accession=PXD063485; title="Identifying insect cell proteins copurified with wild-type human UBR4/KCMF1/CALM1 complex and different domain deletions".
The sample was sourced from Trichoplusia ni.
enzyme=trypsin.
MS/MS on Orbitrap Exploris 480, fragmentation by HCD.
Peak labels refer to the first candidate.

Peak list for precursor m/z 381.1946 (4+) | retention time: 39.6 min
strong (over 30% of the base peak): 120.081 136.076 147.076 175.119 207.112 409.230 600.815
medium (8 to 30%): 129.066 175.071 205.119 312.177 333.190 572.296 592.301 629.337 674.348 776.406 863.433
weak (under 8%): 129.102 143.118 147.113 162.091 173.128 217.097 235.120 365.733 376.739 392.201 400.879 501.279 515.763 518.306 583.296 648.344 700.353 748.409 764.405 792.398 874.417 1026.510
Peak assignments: y1 +R = 175.119, y2 +H = 312.177, y3 +P = 409.230, y3 2+ = 205.119, y4 +Y = 572.296, y5 +Q = 700.353, y7 +SS = 874.417, y8 2+ +R = 515.763, y10 2+ +GL = 600.815, y10 3+ = 400.879, y11 2+ +F = 674.348, b2 +SS = 175.071, b6 = 648.344, y3-NH3 = 392.201, y10-NH3 2+ = 592.301, a2 = 147.076, int(PH) = 235.120, Imm-F = 120.081, Imm-Y = 136.076
Putative peptide: SSFGLRSSQYPHR [confident]
Mods: none | Precursor error: +0.6 ppm | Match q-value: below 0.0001 | Source protein: Large ribosomal subunit protein eL6 (LOC113503104, A0A7E5WJ27) | Organism: Trichoplusia ni